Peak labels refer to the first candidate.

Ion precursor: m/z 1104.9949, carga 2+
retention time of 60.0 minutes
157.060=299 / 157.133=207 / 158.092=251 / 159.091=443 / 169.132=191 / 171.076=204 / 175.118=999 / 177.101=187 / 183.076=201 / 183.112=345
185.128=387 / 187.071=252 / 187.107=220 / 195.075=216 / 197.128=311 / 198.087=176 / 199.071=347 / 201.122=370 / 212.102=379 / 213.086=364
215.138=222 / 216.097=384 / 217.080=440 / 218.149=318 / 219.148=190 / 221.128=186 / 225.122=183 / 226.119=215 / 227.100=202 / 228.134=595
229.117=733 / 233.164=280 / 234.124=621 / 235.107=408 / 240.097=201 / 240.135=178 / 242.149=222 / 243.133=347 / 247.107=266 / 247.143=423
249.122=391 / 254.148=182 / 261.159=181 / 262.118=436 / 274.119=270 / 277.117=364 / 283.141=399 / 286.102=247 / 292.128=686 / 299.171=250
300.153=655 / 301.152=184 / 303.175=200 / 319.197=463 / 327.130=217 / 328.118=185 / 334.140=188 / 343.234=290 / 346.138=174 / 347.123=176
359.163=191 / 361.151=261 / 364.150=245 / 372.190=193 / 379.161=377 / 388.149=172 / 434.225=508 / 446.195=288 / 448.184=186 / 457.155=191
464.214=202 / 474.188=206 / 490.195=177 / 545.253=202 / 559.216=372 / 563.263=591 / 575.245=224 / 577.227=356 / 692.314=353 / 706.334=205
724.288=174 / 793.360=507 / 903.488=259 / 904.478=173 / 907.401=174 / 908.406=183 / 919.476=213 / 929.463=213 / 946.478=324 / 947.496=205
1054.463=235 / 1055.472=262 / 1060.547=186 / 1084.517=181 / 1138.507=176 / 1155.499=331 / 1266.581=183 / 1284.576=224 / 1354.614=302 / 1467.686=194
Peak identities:
y2-NH3+: 201.12
y2+: 218.15
b3-H2O+: 274.12
int(AQT-H2O): 283.14
b3+: 292.13
int(AQT): 301.15
y3+: 319.20
int(SEF-H2O): 346.14
b4-H2O+: 361.15
int(SEF): 364.15
b4+: 379.16
y4+: 434.23
b5-H2O+: 448.18
int(TFNT): 464.21
y5-H2O+: 545.25
y5+: 563.26
b6-H2O+: 577.23
y6+: 692.31
b7-H2O+: 724.29
y7+: 793.36
y8+: 907.40
b9-H2O+: 908.41
y9+: 1054.46
y9+ isotope: 1055.47
b11-NH3+: 1138.51
y10+: 1155.50
b12-H2O+: 1284.58
y12+: 1354.61
y13+: 1467.69
Possible peptides: {"SGFSSEFLAQTFNTEEDTAK": 0.90}
Mods: none; Theoretical neutral mass: 2207.9859 Da; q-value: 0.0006; Residues the ladder does not order: S1-F3, S5-F7, A9-Q10, A19-K20

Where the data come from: For digestion, trypsin was used. The data were collected using HCD fragmentation.